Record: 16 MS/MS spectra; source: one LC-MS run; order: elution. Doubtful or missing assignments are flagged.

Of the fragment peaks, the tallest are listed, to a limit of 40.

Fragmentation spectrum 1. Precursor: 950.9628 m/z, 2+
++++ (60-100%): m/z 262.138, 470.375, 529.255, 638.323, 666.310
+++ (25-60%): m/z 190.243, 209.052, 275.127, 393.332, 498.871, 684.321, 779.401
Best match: LFMHHIVSEAGTSDIDK via the M+1 peak
Match confidence: 70%
Ions assigned: 262.138: y2, 529.255: b4, 666.310: b5, 779.401: b6, 638.323: a5, 275.127: int. HH

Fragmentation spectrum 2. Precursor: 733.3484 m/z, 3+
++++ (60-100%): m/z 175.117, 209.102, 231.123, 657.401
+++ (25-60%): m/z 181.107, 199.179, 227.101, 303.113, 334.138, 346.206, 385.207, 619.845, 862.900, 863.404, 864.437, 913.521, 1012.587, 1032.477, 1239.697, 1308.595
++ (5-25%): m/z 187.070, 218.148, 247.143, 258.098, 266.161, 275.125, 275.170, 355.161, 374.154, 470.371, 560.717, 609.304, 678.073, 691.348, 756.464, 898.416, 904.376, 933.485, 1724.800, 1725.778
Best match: KHHAPYGVFEGMTIFDAGAK and a sodium ion in place of a proton (+21.982 Da), position not fixed by the fragments
Match confidence: 40%
Ions assigned: 218.148: y2, 275.170: y3, 346.206: y4, 231.123: y5 2+, 1308.595: y12, 1724.800: y16, 862.900: y16 2+, 898.416: y17 2+, 266.161: b2, 385.207: b3-H2O, 334.138: int. FDA, 863.404: y16 2+ 13C

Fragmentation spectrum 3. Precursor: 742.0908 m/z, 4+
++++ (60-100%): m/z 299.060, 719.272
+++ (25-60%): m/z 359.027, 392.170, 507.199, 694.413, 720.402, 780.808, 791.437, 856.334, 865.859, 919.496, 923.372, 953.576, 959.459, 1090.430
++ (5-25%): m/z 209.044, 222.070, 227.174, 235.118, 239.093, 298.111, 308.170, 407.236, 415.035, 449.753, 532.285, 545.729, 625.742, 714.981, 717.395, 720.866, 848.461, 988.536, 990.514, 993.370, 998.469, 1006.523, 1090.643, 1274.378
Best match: LGHVLEAAGASLDGIYFC[+57.0215]PHHPDDGC[+57.0215]R via the M+1 peak
Match confidence: 99%
Chemical formula: C128H190N38O40S2; Monoisotopic mass: 2963.3443 Da; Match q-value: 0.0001; Residues whose order the peaks leave open: L1-H3, L5-A7, G14-I15, Y16-F17, P19-H20, P22-D23, G25-R27
Ions assigned: 392.170: y3, 507.199: y4, 719.272: y6, 856.334: y7, 545.729: y9 2+, 625.742: y10 2+, 780.808: y12 2+, 865.859: y14 2+, 923.372: y15 2+, 308.170: b3, 407.236: b4, 720.402: b7, 791.437: b8, 848.461: b9, 919.496: b10, 1006.523: b11, 235.118: int. PH

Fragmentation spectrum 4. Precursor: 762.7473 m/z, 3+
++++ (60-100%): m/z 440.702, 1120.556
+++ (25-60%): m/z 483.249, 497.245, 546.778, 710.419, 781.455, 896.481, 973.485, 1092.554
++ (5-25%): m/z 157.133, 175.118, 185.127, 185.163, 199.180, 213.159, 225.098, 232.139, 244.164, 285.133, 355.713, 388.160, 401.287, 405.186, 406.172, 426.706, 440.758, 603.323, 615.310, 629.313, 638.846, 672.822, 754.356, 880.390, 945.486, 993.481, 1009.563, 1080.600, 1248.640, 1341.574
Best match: SRHQEGNAIVLAIDAPPDILR via the M+1 peak
Match confidence: 99%
Chemical formula: C99H165N31O31; Monoisotopic mass: 2284.2288 Da; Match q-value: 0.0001; Residues whose order the peaks leave open: S1-N7, P16-D18
Ions assigned: 175.118: y1, 401.287: y3, 710.419: y6, 355.713: y6 2+, 781.455: y7, 896.481: y8, 1009.563: y9, 1080.600: y10, 405.186: b7 2+, 880.390: b8, 440.702: b8 2+, 993.481: b9, 497.245: b9 2+, 1092.554: b10, 546.778: b10 2+, 603.323: b11 2+, 638.846: b12 2+, 157.133: int. AI-CO, 185.127: int. AI, 185.163: int. IV-CO, 213.159: int. IV

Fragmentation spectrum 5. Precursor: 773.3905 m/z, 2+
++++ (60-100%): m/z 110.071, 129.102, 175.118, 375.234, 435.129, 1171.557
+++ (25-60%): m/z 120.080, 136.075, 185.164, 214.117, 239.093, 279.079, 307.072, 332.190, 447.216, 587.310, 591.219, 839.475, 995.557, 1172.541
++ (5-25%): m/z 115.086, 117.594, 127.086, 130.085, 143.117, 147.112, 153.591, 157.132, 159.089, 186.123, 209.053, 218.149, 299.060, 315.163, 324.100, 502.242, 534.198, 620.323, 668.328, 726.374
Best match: C[+39.9949]YQVGVIRPDSLR
Match confidence: 75%
Ions assigned: 175.118: y1, 375.234: y3, 587.310: y5, 307.072: b2, 435.129: b3, 534.198: b4, 591.219: b5, 1171.557: b10, 839.475: y7-NH3, 995.557: y9-NH3, 279.079: a2, 136.075: immonium Y

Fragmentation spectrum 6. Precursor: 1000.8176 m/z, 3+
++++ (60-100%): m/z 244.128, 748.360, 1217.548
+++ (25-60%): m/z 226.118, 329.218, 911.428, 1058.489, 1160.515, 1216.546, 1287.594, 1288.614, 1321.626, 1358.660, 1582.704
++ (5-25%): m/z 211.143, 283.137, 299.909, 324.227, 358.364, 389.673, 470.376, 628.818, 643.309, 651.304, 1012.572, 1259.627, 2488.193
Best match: VGSLPILFGEHHESHAASAFYPSPYER via the M+2 peak
Match confidence: 90%
Chemical formula: C138H196N36O40; Monoisotopic mass: 2997.4410 Da; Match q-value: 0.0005; Residues whose order the peaks leave open: V1-S3, P5-E13, S14-H15, S18-A19, S23-R27
Ions assigned: 651.304: y5, 748.360: y6, 911.428: y7, 1058.489: y8, 1216.546: y10, 1287.594: y11, 1358.660: y12, 1582.704: y14, 1321.626: y23 2+, 244.128: b3, 226.118: b3-H2O, 211.143: int. LP, 324.227: int. LPI, 1217.548: y10 13C

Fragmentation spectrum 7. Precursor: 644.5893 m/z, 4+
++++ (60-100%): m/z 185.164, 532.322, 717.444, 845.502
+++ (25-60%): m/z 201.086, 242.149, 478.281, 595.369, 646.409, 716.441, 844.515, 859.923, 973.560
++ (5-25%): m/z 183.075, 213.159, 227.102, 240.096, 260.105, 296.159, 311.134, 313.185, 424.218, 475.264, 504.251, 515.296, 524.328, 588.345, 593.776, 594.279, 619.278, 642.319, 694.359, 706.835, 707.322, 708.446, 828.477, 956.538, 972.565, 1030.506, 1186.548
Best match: SVDRHVFETDPELGANVLAVLHR via the M+1 peak
Match confidence: 90%
Chemical formula: C113H180N34O35; Monoisotopic mass: 2573.3350 Da; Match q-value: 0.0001; Residues whose order the peaks leave open: S1-V6, F7-D10, P11-E12, L13-V17, V20-R23
Ions assigned: 524.328: y4, 595.369: y5, 708.446: y6, 694.359: b6, 1186.548: b10, 593.776: b10 2+, 706.835: b12 2+, 594.279: b10 2+ 13C

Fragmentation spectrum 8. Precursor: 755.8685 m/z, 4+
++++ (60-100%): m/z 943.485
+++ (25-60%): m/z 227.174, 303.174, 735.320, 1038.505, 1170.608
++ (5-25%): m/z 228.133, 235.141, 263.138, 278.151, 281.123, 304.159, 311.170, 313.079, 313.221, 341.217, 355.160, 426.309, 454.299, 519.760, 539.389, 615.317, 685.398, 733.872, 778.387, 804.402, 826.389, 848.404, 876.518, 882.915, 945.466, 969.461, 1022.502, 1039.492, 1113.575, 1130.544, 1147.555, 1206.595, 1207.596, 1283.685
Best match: no confident match

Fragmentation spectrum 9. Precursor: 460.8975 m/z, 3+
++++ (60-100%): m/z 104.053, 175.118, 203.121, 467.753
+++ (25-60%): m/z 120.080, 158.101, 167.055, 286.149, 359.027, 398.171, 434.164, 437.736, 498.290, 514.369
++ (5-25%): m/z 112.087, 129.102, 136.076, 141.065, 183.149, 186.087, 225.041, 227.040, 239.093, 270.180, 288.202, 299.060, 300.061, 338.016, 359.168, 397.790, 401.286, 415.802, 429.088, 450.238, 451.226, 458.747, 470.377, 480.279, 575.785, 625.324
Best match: MVTDPIGDLLIR with a calcium ion in place of two protons (+37.947 Da); the site is not settled
Match confidence: 90%
Ions assigned: 175.118: y1, 288.202: y2, 401.286: y3, 514.369: y4, 467.753: y8 2+, 575.785: y10 2+, 625.324: y11 2+, 458.747: y8-H2O 2+, 203.121: a2, 104.053: immonium M, 112.087: immonium R-NH3

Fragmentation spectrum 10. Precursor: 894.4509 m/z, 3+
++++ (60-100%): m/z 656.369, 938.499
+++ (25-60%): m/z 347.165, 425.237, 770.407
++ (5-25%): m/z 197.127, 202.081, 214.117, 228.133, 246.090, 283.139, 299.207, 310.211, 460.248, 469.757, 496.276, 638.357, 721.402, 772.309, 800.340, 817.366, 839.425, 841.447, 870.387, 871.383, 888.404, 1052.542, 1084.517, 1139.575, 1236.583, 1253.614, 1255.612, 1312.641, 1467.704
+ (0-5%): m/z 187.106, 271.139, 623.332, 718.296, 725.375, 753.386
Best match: AVGVNMNMAP[+15.9949]VLDVNSNPANPVIGDR via the M+1 peak
Match confidence: 90%
Chemical formula: C112H186N34O38S2; Monoisotopic mass: 2679.3109 Da; Residues whose order the peaks leave open: A1-V2, V4-M8, P10-L12, D13-V14, P21-V22, G24-R26
Ions assigned: 347.165: y3, 460.248: y4, 656.369: y6, 770.407: y7, 841.447: y8, 938.499: y9, 469.757: y9 2+, 1052.542: y10, 1139.575: y11, 1253.614: y12, 1467.704: y14, 1255.612: y24 2+, 228.133: b3, 817.366: b8, 888.404: b9, 638.357: y6-H2O, 753.386: y7-NH3, 1236.583: y12-NH3, 800.340: b8-NH3, 870.387: b9-H2O, 871.383: b9-NH3, 197.127: int. PV, 202.081: int. NS, 214.117: int. VN, 246.090: int. NM, 271.139: int. GVN, 283.139: int. NPA, 310.211: int. PVI

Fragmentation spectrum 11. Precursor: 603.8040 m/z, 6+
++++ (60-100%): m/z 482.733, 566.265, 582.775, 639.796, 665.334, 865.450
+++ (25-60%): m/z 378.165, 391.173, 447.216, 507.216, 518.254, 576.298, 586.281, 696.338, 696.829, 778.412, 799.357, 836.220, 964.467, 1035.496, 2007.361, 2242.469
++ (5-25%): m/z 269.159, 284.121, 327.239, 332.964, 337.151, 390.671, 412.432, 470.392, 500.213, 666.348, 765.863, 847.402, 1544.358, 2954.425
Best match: HAYHDVGLAAENLVLQATALGLASHQM[+15.9949]AGYHVDK via the M+1 peak
Match confidence: 55%
Ions assigned: 390.671: b7 2+, 447.216: b8 2+, 964.467: b9, 482.733: b9 2+, 1035.496: b10, 518.254: b10 2+, 582.775: b11 2+, 639.796: b12 2+, 696.338: b13 2+, 391.173: b7 2+ 13C

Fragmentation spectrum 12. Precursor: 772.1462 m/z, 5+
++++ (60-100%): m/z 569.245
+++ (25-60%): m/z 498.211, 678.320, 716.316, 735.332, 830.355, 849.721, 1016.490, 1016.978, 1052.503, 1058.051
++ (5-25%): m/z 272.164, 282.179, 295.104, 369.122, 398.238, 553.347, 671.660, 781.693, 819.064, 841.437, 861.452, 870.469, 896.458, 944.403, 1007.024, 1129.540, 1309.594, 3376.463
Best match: LAEEGTYHQFIPHTDRLDYVC[+57.0215]AMYNNFAYC[+57.0215]R via the M+2 peak
Match confidence: 50%
Also possible: LAEEGTYHQ[+0.9840]FIPHTDRLDYVC[+57.0215]AMYNNFAYC[+57.0215]R via the M+1 peak, 5%
Deamidation and a 13C precursor both add about 1 Da.
Ions assigned, taking the likeliest candidate: 498.211: y3, 569.245: y4, 716.316: y5, 830.355: y6, 944.403: y7

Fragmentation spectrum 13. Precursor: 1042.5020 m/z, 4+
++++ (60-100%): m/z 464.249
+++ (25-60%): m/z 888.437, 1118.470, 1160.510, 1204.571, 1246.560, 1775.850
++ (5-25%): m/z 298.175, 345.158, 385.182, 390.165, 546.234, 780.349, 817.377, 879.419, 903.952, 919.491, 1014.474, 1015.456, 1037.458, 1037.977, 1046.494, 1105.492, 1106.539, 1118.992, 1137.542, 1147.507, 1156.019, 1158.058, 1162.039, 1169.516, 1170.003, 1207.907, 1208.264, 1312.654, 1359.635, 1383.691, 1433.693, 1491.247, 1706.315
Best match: LC[+57.0215]ASNPLSTQDDVAAALVQ[+0.9840]HEGIPTFAIKGEDNTTYYR
Match confidence: 65%
Also possible: LC[+57.0215]ASNPLSTQDDVAAALVQHEGIPTFAIKGEDNTTYYR via the M+1 peak, 10%; LC[+57.0215]ASNPLSTQ[+0.9840]DDVAAALVQHEGIPTFAIKGEDNTTYYR, 5%
Ions assigned, taking the likeliest candidate: 817.377: y6, 1118.470: y9, 1246.560: y10, 1359.635: y11, 1775.850: y15, 888.437: y15 2+, 1106.539: y19 2+, 1312.654: y23 2+, 1383.691: y25 2+, 1706.315: y31 2+, 1207.907: y33 3+, 345.158: b3, 546.234: b5, 879.419: y15-H2O 2+, 1162.039: y20-H2O 2+, 1169.516: b11-H2O, 1037.977: b20-H2O 2+, 298.175: int. PLS

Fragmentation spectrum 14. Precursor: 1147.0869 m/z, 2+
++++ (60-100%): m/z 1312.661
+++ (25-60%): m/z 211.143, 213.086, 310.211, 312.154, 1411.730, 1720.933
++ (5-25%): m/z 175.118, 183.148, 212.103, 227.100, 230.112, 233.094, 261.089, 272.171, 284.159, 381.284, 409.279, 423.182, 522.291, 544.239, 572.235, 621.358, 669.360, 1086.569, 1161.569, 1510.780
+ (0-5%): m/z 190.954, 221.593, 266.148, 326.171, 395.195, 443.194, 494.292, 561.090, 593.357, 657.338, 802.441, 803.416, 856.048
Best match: MEPDVPLVVPEVNAGALASMPR via the M+1 peak
Match confidence: 90%
Chemical formula: C100H166N26O31S2; Monoisotopic mass: 2291.1654 Da; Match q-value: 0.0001; Residues whose order the peaks leave open: M1-E2, P3-V5, P6-V8, P10-E11, V12-M20
Ions assigned: 175.118: y1, 272.171: y2, 1086.569: y11, 1312.661: y13, 1411.730: y14, 1720.933: y17, 261.089: b2, 572.235: b5, 657.338: y6-NH3, 233.094: a2, 544.239: a5, 183.148: int. PL-CO, 211.143: int. PL, 213.086: int. PD, 227.100: int. EP, 310.211: int. VPL, 312.154: int. PDV, 326.171: int. VPE, 409.279: int. VPLV, 522.291: int. PDVPL, 621.358: int. PDVPLV

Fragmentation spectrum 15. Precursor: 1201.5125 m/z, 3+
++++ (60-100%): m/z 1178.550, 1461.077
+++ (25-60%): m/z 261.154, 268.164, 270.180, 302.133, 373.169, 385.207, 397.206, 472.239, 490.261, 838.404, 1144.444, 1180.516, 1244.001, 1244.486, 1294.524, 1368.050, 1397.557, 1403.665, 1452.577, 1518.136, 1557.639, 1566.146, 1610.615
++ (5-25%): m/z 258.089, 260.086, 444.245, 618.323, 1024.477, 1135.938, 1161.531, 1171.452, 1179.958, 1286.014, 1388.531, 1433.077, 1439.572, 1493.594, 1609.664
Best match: GIVDSPIGEFTGAAPC[+57.0215]WNC[+57.0215]EPQPGWGYQTQNK and a calcium ion in place of two protons (+37.947 Da), position not fixed by the fragments
Match confidence: 90%
Ions assigned: 261.154: y2, 490.261: y4, 618.323: y5, 838.404: y7, 1024.477: y8, 1178.550: y10, 1403.665: y12, 1144.444: y18 2+, 1179.958: y19 2+, 1244.001: y21 2+, 1294.524: y22 2+, 1368.050: y23 2+, 1461.077: y25 2+, 1566.146: y27 2+, 1609.664: y28 2+, 270.180: b3, 385.207: b4, 472.239: b5, 1161.531: y10-NH3, 1135.938: y18-NH3 2+, 1171.452: y19-NH3 2+, 1286.014: y22-NH3 2+, 1452.577: y25-NH3 2+, 1557.639: y27-NH3 2+, 444.245: a5, 258.089: int. PC[+57.0215], 268.164: int. PIG, 302.133: int. VDS, 397.206: int. PIGE

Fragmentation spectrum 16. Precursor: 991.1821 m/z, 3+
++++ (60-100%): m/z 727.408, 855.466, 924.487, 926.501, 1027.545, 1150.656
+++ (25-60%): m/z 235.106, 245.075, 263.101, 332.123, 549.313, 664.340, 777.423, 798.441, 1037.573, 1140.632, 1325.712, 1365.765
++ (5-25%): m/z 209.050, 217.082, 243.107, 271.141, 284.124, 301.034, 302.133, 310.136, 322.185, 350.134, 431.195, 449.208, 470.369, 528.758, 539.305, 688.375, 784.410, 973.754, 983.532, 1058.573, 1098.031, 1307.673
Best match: DFSVDVSPETLAVTALGQLTAGAPVNLER via the M+1 peak
Match confidence: 90%
Chemical formula: C130H212N34O45; Monoisotopic mass: 2969.5346 Da; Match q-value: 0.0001; Residues whose order the peaks leave open: D1-F2, D5-L16, G17-Q18, P24-R29
Ions assigned: 727.408: y6, 798.441: y7, 855.466: y8, 926.501: y9, 1027.545: y10, 1140.632: y11, 1325.712: y13, 263.101: b2, 350.134: b3, 449.208: b4, 332.123: b3-H2O, 431.195: b4-H2O, 235.106: a2, 284.124: int. SVD-H2O, 302.133: int. SVD

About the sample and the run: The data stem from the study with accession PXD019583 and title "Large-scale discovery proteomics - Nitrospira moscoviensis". organism=Nitrospira moscoviensis. Sample details: run type: fraction series; strain: M-1; genome: NZ_CP011801.1; material: cells; medium: NOB mineral salts medium with nitrite; setting: membrane bioreactor, steady state; extract: soluble protein fraction, high pH reversed-phase fractionated; fraction: high pH fraction 6. The protease here was trypsin. MS/MS acquired on Q Exactive.